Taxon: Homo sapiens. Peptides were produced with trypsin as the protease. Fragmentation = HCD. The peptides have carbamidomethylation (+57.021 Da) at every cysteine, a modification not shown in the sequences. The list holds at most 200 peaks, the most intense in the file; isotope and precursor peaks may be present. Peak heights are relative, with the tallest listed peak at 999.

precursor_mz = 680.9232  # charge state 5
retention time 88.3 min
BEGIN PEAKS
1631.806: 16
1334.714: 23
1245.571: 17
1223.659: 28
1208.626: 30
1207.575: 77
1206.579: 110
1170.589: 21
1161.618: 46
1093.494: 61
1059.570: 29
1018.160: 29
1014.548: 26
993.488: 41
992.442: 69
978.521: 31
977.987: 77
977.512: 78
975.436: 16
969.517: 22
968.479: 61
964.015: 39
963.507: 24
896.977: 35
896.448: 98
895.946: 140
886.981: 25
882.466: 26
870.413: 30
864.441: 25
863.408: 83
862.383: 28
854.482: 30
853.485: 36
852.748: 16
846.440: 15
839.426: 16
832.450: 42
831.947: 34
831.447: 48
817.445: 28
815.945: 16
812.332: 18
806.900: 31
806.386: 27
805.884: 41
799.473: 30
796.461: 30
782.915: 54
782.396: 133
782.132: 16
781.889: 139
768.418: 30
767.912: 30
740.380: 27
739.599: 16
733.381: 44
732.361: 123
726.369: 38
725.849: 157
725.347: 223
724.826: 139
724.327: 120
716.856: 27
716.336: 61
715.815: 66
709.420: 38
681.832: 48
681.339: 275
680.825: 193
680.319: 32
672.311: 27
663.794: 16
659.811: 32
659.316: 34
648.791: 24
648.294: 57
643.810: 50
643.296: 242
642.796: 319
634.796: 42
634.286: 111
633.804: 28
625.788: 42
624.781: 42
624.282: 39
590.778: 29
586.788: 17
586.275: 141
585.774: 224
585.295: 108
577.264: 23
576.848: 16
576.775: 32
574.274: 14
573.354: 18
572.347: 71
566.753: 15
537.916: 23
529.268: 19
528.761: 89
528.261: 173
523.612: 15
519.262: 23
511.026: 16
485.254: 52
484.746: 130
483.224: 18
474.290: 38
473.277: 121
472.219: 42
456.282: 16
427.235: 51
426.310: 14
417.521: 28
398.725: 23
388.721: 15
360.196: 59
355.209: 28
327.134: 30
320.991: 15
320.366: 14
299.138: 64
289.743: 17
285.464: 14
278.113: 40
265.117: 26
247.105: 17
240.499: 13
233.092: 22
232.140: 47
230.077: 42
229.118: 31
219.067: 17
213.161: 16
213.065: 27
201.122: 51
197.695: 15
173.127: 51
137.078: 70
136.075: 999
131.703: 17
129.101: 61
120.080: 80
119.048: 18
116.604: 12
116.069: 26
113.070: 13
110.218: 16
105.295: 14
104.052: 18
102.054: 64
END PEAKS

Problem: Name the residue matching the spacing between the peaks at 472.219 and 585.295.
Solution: They sit 113.076 apart, and that matches leucine or isoleucine (L/I) (residue mass 113.084).

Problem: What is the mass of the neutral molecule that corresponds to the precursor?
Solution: (m/z − 1.00728) × 5 = 3399.580 Da.

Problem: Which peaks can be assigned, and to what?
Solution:
y2	232.140
y3	360.196
y4	473.277
y5	572.347
y6	709.420
y6^2	355.209
y7^2	398.725
y8^2	427.235
y9	968.479
y9^2	484.746
y10^2	528.261
y11^2	585.774
y12^2	642.796
y13^2	724.327
y13^3	483.224
b4	472.219
b5	585.295
b6	732.361
b7	863.408
b8	992.442
b9	1093.494
b10	1206.579
b12^2	725.347
b13^2	781.889
b14^2	831.447
b15^2	895.946
y10-H2O^2	519.262
y11-H2O^2	576.775
y11-NH3^2	577.264
y12-H2O^2	633.804
y12-NH3^2	634.286
y13-NH3^2	715.815
b8-NH3	975.436
b11-NH3^2	659.316
b12-H2O^2	716.336
b12-NH3^2	716.856
internal-DI-CO	201.122
internal-DI	229.118
internal-ND	230.077
internal-YN	278.113
internal-YY-CO	299.138
internal-YY	327.134
internal-KDIV	456.282
immonium E	102.054
immonium M	104.052
immonium F	120.080
immonium Y	136.075
immonium Y isotope	137.078
y10^2 isotope	528.761
y5 isotope	573.354
y11^2 isotope	586.275
y12^2 isotope	643.296
y13^2 isotope	724.826
b12^2 isotope	725.849
b13^2 isotope	782.396
b14^2 isotope	831.947
b14^2 2nd isotope	832.450
b15^2 isotope	896.448
b10 isotope	1207.575

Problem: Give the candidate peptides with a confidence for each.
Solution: AREDIFMETLKDIVEYYNDSN(+0.98)GSHVLQGR (high, 99%)

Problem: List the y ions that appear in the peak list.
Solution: y2, y3, y4, y5, y6, y7, y8, y9, y10, y11, y12 and y13.

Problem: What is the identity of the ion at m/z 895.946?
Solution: The annotation at m/z 895.946 is b15^2, which stands for the first 15 residues (AREDIFMETLKDIVE), charge 2+.

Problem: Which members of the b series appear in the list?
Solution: b4, b5, b6, b7, b8, b9, b10, b12, b13, b14 and b15.